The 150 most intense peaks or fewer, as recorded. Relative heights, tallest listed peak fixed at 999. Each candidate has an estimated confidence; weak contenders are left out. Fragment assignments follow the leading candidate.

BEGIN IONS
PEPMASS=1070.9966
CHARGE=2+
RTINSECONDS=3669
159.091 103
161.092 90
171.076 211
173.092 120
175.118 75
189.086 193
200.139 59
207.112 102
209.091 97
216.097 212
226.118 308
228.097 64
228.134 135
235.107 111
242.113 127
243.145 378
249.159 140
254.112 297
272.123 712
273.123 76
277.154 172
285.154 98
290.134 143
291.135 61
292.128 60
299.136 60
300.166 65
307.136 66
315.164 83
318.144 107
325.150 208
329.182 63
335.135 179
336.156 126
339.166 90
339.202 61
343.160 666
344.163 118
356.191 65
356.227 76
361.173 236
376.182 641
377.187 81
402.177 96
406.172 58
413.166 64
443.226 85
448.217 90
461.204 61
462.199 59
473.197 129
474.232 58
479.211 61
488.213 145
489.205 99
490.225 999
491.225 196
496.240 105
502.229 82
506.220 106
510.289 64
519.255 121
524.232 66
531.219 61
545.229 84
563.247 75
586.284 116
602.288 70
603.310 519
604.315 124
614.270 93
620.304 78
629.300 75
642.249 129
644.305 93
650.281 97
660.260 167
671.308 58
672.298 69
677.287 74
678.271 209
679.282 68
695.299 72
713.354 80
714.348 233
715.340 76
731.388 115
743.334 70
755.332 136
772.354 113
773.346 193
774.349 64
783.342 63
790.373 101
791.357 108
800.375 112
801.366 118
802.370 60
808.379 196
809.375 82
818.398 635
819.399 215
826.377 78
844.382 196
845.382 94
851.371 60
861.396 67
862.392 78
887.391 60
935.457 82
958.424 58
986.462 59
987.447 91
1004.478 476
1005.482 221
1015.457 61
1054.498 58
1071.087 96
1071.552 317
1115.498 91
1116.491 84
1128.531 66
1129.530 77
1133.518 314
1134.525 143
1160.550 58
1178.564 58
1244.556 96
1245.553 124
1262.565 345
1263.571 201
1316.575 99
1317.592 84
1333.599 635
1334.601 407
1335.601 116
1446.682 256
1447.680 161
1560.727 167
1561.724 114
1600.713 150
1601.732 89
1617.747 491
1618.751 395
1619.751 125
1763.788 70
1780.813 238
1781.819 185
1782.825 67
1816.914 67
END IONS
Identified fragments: y4 at 376.182; y5 +N at 490.225; y6 +I at 603.310; y8 +SQ at 818.398; y9 +W at 1004.478; y10 +E at 1133.518; y11 +E at 1262.565; y12 +A at 1333.599; y13 +L at 1446.682; y14 +N at 1560.727; y15 +G at 1617.747; y16 +Y at 1780.813; b2 +TS at 189.086; b3 +T at 290.134; b4 +A at 361.173; b5 +Y at 524.232; b7 +GN at 695.299; b8 +L at 808.379; y5-NH3 at 473.197; y6-NH3 at 586.284; y7-H2O at 713.354; y7-NH3 at 714.348; y8-NH3 at 801.366; y9-H2O at 986.462; y9-NH3 at 987.447; y10-H2O at 1115.498; y11-H2O at 1244.556; y12-NH3 at 1316.575; y13-NH3++ at 715.340; y14-NH3++ at 772.354; y15-NH3 at 1600.713; y16-NH3 at 1763.788; b2-H2O at 171.076; b3-H2O at 272.123; b4-H2O at 343.160; b5-H2O at 506.220; b6-H2O at 563.247; b7-H2O at 677.287; b7-NH3 at 678.271; b8-H2O at 790.373; b8-NH3 at 791.357; b9-NH3 at 862.392; a2 at 161.092; a5 at 496.240; int(TA) at 173.092; int(NL-CO) at 200.139; int(AY-CO) at 207.112; int(SQ) at 216.097; int(NL) at 228.134; int(AY) at 235.107; int(NK) at 243.145; int(GNL) at 285.154; int(AYG) at 292.128; int(NKG) at 300.166; int(TAY-H2O) at 318.144; int(SQI) at 329.182; int(YGN) at 335.135; int(TAY) at 336.156; int(QIN) at 356.191; int(INK) at 356.227; int(WSQ) at 402.177; int(AYGN) at 406.172; int(SQIN) at 443.226; int(YGNL) at 448.217; int(EWSQ) at 531.219; W immonium at 159.091; b3 iso1 at 291.135; b4-H2O iso1 at 344.163; y4 iso1 at 377.187; y5 iso1 at 491.225; y6 iso1 at 604.315; y8-NH3 iso1 at 802.370; b8 iso1 at 809.375; y8 iso1 at 819.399; y9 iso1 at 1005.482; y10 iso1 at 1134.525; y11-H2O iso1 at 1245.553; y11 iso1 at 1263.571; y12 iso1 at 1334.601; y12 iso2 at 1335.601; y13 iso1 at 1447.680; y14 iso1 at 1561.724; y15 iso1 at 1618.751; y15 iso2 at 1619.751; y16 iso1 at 1781.819; y16 iso2 at 1782.825
Suggested sequence: TSTAYGNLAEEWSQINKGGD (confidence 0.99)
Formula: C91H137N25O35
Calculated monoisotopic mass: 2139.9709 Da
Precursor mass error: +3.6 ppm
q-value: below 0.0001
Protein: Uncharacterized protein (PHATR_46710, B5Y3J4)
Residues: 629-648

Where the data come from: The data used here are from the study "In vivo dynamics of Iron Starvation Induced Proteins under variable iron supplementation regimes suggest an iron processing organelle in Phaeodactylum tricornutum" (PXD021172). Sample: Phaeodactylum tricornutum. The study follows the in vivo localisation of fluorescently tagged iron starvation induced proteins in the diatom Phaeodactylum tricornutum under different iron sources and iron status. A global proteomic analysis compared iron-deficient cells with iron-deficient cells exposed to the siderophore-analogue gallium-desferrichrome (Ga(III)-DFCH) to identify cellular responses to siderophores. Sample details: material: cells. Enzyme: trypsin. Spectra were acquired on Q Exactive Plus.